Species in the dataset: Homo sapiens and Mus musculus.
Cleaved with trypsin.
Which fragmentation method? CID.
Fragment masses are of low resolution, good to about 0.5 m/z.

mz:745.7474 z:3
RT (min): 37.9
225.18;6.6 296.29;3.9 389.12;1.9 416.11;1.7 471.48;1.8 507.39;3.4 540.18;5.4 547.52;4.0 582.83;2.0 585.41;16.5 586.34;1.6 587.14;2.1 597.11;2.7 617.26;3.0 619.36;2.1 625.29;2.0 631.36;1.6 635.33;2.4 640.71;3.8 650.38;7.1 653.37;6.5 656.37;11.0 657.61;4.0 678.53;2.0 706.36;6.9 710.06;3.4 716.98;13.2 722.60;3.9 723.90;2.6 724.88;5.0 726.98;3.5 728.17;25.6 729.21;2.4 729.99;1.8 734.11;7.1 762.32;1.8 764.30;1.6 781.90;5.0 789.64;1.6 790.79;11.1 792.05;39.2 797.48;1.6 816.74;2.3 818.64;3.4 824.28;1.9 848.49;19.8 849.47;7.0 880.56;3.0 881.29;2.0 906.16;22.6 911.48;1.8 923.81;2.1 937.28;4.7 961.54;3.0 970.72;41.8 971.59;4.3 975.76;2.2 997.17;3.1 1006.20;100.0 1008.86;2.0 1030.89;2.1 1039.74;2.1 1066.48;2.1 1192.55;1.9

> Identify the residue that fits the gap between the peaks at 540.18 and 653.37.
Spacing 113.19 -> leucine or isoleucine (L/I), residue mass 113.08.

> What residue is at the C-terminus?
Arginine [R].

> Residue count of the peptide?
A total of 19 residues.

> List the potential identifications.
SHAEDLGNLEGVK[TMT6plex]PAVLTR (confidence 0.99)

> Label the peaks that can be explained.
[(225.18, "b2"), (296.29, "b3"), (507.39, "y7 2+"), (540.18, "b5"), (585.41, "y9 2+"), (635.33, "b6-H2O"), (653.37, "b6"), (656.37, "y6"), (716.98, "y18 3+"), (790.79, "b13 2+"), (792.05, "y13 2+"), (848.49, "y14 2+"), (906.16, "y15 2+"), (970.72, "y16 2+"), (1006.20, "y17 2+"), (1066.48, "b10")]

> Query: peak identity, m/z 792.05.
The peak at m/z 792.05 is y13 2+: the last 13 residues (GNLEGVKPAVLTR), charge 2+.

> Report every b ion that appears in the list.
b2, b3, b5, b6, b10 and b13.